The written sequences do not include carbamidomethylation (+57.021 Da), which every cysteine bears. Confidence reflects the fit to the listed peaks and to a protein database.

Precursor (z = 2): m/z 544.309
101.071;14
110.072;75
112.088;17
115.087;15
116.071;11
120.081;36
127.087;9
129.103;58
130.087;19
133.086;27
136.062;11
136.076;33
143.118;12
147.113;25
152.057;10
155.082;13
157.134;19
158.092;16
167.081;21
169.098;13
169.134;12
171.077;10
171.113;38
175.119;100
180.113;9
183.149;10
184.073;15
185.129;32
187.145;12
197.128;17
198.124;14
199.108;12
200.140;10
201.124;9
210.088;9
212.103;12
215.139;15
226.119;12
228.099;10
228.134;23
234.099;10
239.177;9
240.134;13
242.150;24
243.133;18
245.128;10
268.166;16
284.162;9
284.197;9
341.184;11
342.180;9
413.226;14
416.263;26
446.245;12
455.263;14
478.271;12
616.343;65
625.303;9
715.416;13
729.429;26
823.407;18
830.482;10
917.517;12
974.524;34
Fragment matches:
ion	m/z
imm R-17	112.088
a2	143.118
y1-17	158.092
b2	171.113
y1	175.119
b3-18	240.134
internal AAV	242.150
b4-18	341.184
y4	416.263
y6	616.343
y7	729.429
y8	830.482
y9	917.517
y10	974.524
Best candidate: IGSTLAEAAVR (confidence 0.99)
Modified residues: none; Chemical formula: C46H82N14O16; Matched intensity: 33%; Bond coverage: 7 of 10; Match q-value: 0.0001; Precursor neutral mass: 1086.603 Da; Order not fixed by the main ion series: A6-E7, A8-V10

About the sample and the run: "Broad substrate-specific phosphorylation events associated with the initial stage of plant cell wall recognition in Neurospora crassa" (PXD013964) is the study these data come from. The sample was prepared from Neurospora crassa. Experimental condition: strain: FGSC 2489; genotype: wild type; medium: Vogel's salts, pre-grown on 2% sucrose; treatment: cellobiose; dose: 0.5%; time: 2 minute; extract: IMAC phosphopeptide enrichment. Cleaved with trypsin. MS instrument: Q Exactive.